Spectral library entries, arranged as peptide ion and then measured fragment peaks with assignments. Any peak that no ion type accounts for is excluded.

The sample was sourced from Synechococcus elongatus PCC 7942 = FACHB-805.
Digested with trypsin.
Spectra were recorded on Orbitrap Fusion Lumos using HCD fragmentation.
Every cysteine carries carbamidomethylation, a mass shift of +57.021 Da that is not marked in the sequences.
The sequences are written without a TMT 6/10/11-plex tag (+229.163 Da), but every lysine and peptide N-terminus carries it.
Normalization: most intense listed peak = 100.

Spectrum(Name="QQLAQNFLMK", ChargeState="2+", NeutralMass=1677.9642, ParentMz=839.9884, mzs=[120.081, 230.170, 330.234, 358.229, 376.276, 458.293, 486.288, 507.316, 571.377, 599.372, 620.400, 670.409, 767.464, 770.472, 798.469, 830.978, 831.477, 881.511, 912.510, 1009.569, 1059.578, 1080.607, 1172.662, 1193.690, 1303.711, 1304.716, 1321.747], intensities=[5, 100, 12, 32, 26, 8, 33, 17, 7, 24, 13, 19, 8, 4, 11, 4, 19, 13, 12, 8, 11, 15, 9, 6, 4, 5, 7], label=["imm(F)", "cleaved tag", "a1", "b1", "y1", "a2", "b2", "y2", "a3", "b3", "y3", "b4", "y4", "a5", "b5", "prec-H2O++", "prec-NH3++", "y5", "b6", "y6", "b7", "y7", "b8", "y8", "b9", "y9-NH3", "y9"])
Match probability: 0.99

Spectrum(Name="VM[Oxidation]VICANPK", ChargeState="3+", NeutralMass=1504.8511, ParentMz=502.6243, mzs=[133.043, 230.170, 237.168, 301.243, 329.239, 376.276, 473.329, 476.274, 481.287, 511.341, 547.346, 575.342, 587.370, 624.426, 658.406, 688.426], intensities=[14, 100, 14, 8, 13, 43, 78, 33, 6, 6, 11, 45, 7, 7, 6, 17], label=["imm(C(cam))", "cleaved tag", "y2++", "a1", "b1", "y1", "y2", "b2", "prec-CH4SO+++", "b3-CH4SO", "a3", "b3", "y3", "b4-CH4SO", "y4", "b4"])
Match probability: 0.99

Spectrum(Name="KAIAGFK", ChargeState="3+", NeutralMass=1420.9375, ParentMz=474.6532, mzs=[120.081, 230.171, 294.218, 329.737, 376.276, 386.278, 421.797, 450.309, 523.345, 580.366, 587.429, 651.403, 658.467, 764.489, 835.524], intensities=[5, 100, 12, 31, 30, 26, 13, 12, 9, 25, 6, 40, 6, 8, 13], label=["imm(F)", "cleaved tag", "b1++", "b2++", "y1", "b3++", "b4++", "b5++", "y2", "y3", "b1", "y4", "b2", "y5", "y6"])
Match probability: 0.99